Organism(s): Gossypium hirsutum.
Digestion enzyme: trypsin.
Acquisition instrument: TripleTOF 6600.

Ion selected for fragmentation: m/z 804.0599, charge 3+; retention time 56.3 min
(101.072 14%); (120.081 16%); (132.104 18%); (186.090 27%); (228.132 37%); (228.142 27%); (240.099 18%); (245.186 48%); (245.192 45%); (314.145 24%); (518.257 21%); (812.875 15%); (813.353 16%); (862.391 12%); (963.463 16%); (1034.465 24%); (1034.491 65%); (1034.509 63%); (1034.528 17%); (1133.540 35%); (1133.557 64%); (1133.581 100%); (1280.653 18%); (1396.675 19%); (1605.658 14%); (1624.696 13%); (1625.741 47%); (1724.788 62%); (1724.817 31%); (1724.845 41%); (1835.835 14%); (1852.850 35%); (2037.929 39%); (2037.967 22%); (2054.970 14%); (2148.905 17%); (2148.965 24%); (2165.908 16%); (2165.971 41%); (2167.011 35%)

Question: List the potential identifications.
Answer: {"VQVVNHNGDAVFDDNVEQGQLL": "99%"}

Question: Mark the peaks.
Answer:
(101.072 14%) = immonium Q; (120.081 16%) = immonium F; (132.104 18%) = y1; (186.090 27%) = ?; (228.132 37%) = b2; (228.142 27%) = ?; (240.099 18%) = ?; (245.186 48%) = y2; (245.192 45%) = ?; (314.145 24%) = internal QGQ; (518.257 21%) = ?; (812.875 15%) = b15²⁺; (813.353 16%) = ?; (862.391 12%) = b16²⁺; (963.463 16%) = b9; (1034.465 24%) = ?; (1034.491 65%) = ?; (1034.509 63%) = b10; (1034.528 17%) = ?; (1133.540 35%) = ?; (1133.557 64%) = ?; (1133.581 100%) = b11; (1280.653 18%) = b12; (1396.675 19%) = ?; (1605.658 14%) = ?; (1624.696 13%) = ?; (1625.741 47%) = ?; (1724.788 62%) = ?; (1724.817 31%) = ?; (1724.845 41%) = ?; (1835.835 14%) = b17-NH3; (1852.850 35%) = b17; (2037.929 39%) = b19; (2037.967 22%) = ?; (2054.970 14%) = ?; (2148.905 17%) = ?; (2148.965 24%) = b20-NH3; (2165.908 16%) = ?; (2165.971 41%) = b20; (2167.011 35%) = ?

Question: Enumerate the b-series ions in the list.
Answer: b2, b9, b10, b11, b12, b15, b16, b17, b19 and b20.

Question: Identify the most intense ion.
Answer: The peak at m/z 1133.581 is b11: the first 11 residues (VQVVNHNGDAV), charge 1+.

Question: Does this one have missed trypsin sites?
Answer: Zero.